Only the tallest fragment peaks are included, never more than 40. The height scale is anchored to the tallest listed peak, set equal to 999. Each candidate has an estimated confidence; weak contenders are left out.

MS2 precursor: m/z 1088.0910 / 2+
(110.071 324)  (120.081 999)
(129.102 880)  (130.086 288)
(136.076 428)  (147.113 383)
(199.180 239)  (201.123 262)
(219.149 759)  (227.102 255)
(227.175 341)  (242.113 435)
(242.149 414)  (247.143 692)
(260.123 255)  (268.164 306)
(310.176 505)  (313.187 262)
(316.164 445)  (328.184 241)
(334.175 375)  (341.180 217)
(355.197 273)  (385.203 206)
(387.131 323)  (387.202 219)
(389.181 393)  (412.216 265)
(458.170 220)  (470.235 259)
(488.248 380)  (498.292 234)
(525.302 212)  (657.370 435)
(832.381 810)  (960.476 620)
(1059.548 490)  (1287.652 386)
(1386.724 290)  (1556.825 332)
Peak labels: 147.113 [y1 +K] | 310.176 [y2 +Y] | 832.381 [y7] | 960.476 [y8 +K] | 1059.548 [y9 +V] | 1287.652 [y11 +DI] | 1386.724 [y12 +V] | 1556.825 [y14 +GL] | 247.143 [b2 +VF] | 334.175 [b3 +S] | 129.102 [y1-H2O] | 130.086 [y1-NH3] | 316.164 [b3-H2O] | 387.202 [b4-H2O] | 488.248 [b5-H2O] | 219.149 [a2] | 242.113 [SAT-H2O internal] | 260.123 [SAT internal] | 328.184 [LVD internal] | 120.081 [Imm-F] | 136.076 [Imm-Y]
Rank 1: VFSATLGLVDIVKGTNSYYK
Certainty: very high
Molecular formula: C101H159N23O30
Theoretical neutral mass: 2174.1623 Da
Matched intensity: 65%
Source protein: Poly [ADP-ribose] polymerase 1 (PARP1, P09874)
Measured neutral mass: 2174.167 Da
Order not fixed by the main ion series: V1-F2, A4-L6, G7-L8, D10-I11, G14-Y18

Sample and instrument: The sample comes from Homo sapiens. Recorded for this sample: material: peripheral blood mononuclear cells; treatment: inflammatory stimulation; extract: nuclear proteins; method: Q Exactive LC-MS/MS. Protein digestion was performed with trypsin. Fragmentation was carried out by HCD.